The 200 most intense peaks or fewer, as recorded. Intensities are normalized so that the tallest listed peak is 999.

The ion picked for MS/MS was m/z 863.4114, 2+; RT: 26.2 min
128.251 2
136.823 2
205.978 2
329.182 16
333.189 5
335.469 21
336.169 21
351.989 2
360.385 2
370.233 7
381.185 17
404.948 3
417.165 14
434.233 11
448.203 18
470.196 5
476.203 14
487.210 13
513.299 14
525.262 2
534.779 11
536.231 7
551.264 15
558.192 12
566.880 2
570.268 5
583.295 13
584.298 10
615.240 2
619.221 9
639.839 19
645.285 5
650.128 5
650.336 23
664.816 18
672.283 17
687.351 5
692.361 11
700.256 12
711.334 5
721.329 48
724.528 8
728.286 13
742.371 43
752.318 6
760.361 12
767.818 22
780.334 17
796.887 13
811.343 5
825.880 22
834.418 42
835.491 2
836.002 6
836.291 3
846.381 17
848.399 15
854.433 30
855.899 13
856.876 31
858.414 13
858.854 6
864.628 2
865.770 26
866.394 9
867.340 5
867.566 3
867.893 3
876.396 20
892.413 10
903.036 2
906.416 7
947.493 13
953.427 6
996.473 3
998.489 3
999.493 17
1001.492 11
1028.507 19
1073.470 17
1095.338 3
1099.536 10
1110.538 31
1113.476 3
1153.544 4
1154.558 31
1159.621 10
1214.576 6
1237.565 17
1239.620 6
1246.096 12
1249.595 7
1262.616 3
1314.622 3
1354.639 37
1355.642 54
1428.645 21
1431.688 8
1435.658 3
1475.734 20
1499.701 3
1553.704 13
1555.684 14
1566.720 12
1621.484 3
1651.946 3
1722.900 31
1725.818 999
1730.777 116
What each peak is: y3 (333.189), b4-NH3 (470.196), b4 (487.210), y6 (721.329), y7 (834.418), b7 (892.413), y8 (947.493), y10 (1239.620), y11 (1354.639), y11 13C (1355.642), prec (1725.818)
Call: NEKDYELLC(cam)LDGTR
Est. probability: 80%
Neutral mass: 1724.808 Da

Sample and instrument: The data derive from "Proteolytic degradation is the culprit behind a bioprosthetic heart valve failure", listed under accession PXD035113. The sample was sourced from Homo sapiens. Cleavage enzyme: trypsin. Tandem mass spectra were obtained on maXis.